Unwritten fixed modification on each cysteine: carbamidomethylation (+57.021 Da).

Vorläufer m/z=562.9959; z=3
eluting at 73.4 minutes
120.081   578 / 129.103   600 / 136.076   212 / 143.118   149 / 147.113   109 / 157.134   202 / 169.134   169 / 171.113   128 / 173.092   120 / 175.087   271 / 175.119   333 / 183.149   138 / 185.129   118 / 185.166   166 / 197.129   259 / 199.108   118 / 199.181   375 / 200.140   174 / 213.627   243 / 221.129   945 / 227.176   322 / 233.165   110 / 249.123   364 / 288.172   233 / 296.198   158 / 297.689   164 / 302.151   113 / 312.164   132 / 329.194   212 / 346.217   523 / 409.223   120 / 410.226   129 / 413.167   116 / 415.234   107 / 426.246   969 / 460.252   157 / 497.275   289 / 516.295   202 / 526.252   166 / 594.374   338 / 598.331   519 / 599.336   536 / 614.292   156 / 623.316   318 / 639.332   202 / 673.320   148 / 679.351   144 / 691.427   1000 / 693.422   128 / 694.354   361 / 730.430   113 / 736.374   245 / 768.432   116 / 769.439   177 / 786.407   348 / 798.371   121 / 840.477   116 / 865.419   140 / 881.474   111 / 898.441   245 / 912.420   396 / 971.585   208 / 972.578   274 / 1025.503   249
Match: LPEDAIFPLPPPRPK, probability 0.90
Modifications: none
Monoisotopic mass: 1685.9505 Da
Mass error: +9.1 ppm
Backbone bonds with an ion: 6 of 14
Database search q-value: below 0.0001
Protein match: ADP-ribosylation factor-binding protein GGA1 (Gga1, Q8R0H9)
Position in protein: 151-165
Precursor neutral mass: 1685.966 Da
Residues the ladder does not order: L1-A5, P8-L9, P11-P14
Fragment ions: [(120.081, "imm. F"), (129.103, "y1-H2O"), (147.113, "y1"), (183.149, "a2"), (297.689, "y5 2+"), (346.217, "y6 2+"), (413.167, "int. PEDA"), (526.252, "b5"), (594.374, "y5"), (639.332, "b6"), (673.320, "int. PEDAIF"), (691.427, "y6"), (786.407, "b7")]

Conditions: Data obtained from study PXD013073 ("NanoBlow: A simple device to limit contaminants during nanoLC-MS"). Sample organism: Mus musculus. The sample: material: brain tryptic digest; dose: 100 ng peptide injected. The protease here was trypsin. Spectra from Q Exactive, fragmentation method HCD.